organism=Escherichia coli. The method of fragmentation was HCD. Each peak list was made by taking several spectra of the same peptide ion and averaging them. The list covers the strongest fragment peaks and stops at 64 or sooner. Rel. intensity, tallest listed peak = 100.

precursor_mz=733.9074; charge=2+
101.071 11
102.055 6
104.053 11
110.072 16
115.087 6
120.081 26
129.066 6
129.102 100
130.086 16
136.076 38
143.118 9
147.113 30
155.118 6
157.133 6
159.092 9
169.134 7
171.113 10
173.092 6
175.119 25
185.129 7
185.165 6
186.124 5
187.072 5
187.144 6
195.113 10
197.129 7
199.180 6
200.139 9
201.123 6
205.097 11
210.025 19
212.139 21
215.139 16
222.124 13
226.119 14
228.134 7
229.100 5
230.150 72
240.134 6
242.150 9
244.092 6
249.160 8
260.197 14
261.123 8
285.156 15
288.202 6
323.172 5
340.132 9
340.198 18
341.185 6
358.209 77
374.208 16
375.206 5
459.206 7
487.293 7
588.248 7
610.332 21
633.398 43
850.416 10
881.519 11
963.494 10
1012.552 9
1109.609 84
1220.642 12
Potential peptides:
1. TKQPMFTPYLIK - 99%
Mods: none
Chemical formula: C70H111N15O17S
Calculated monoisotopic mass: 1465.8003 Da
Intensity explained: 66%
Bonds covered: 7 of 11
Protein: 2',3'-cyclic-nucleotide 2'-phosphodiesterase/3'-nucleotidase (cpdB, P08331)
Location: 147-158
Residues the ladder does not order: T1-K2, F6-T7, P8-L10
Peak annotations: 101.071 is imm(Q) | 104.053 is imm(M) | 120.081 is imm(F) | 129.102 is y1-H2O | 130.086 is y1-NH3 | 136.076 is imm(Y) | 147.113 is y1 | 212.139 is b2-H2O | 226.119 is internal QP | 229.100 is internal PM | 230.150 is b2 | 260.197 is y2 | 261.123 is internal PY | 340.198 is b3-H2O | 341.185 is b3-NH3 | 358.209 is b3 | 374.208 is internal PYL | 375.206 is internal PYL 13C | 487.293 is internal PYLI | 610.332 is y10-H2O 2+ | 633.398 is y5 | 881.519 is y7 | 1012.552 is y8 | 1109.609 is y9 | 1220.642 is y10-NH3